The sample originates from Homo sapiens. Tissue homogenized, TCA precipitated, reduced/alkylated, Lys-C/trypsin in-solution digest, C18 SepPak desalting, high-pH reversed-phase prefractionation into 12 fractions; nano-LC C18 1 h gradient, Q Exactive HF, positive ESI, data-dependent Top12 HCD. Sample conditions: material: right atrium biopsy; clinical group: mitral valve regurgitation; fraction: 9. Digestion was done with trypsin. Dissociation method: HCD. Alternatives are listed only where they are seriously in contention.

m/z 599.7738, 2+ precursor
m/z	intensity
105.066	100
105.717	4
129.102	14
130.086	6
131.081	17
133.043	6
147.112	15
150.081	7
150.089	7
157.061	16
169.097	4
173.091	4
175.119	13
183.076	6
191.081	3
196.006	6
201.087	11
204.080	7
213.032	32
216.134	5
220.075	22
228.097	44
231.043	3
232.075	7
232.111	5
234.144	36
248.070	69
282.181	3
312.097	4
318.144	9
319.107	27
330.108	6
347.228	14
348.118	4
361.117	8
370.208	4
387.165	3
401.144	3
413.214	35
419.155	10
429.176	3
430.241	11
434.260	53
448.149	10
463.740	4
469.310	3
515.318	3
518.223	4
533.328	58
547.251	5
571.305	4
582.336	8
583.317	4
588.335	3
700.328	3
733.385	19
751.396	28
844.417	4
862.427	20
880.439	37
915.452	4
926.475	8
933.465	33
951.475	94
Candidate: SC[+57.0215]AEW[+31.9898]VSLSK, 0.90
Modifications: carbamidomethylation on C2 and dioxidation on W5
Molecular formula: C50H79N13O19S
Calculated monoisotopic mass: 1197.5336 Da
Cleavages seen: 8 of 9
From protein: ATP synthase peripheral stalk subunit d, mitochondrial (ATP5PD, O75947)
Order taken from the database: S1-C2
Fragment ions: 147.112 = y1 | 234.144 = y2 | 347.228 = y3 | 434.260 = y4 | 533.328 = y5 | 751.396 = y6 | 880.439 = y7 | 951.475 = y8 | 248.070 = b2 | 319.107 = b3 | 448.149 = b4 | 129.102 = y1-H2O | 130.086 = y1-NH3 | 216.134 = y2-H2O | 515.318 = y5-H2O | 733.385 = y6-H2O | 862.427 = y7-H2O | 933.465 = y8-H2O | 547.251 = y9-H2O^2 | 220.075 = a2 | 173.091 = internal AE-CO | 183.076 = internal AE-H2O | 201.087 = internal AE | 204.080 = internal C[+57.0215]A-CO | 232.075 = internal C[+57.0215]A | 318.144 = internal W[+31.9898]V | 330.108 = internal EW[+31.9898]-H2O | 348.118 = internal EW[+31.9898] | 361.117 = internal C[+57.0215]AE | 401.144 = internal AEW[+31.9898]-H2O | 419.155 = internal AEW[+31.9898] | 518.223 = internal AEW[+31.9898]V | 133.043 = immonium C(cam)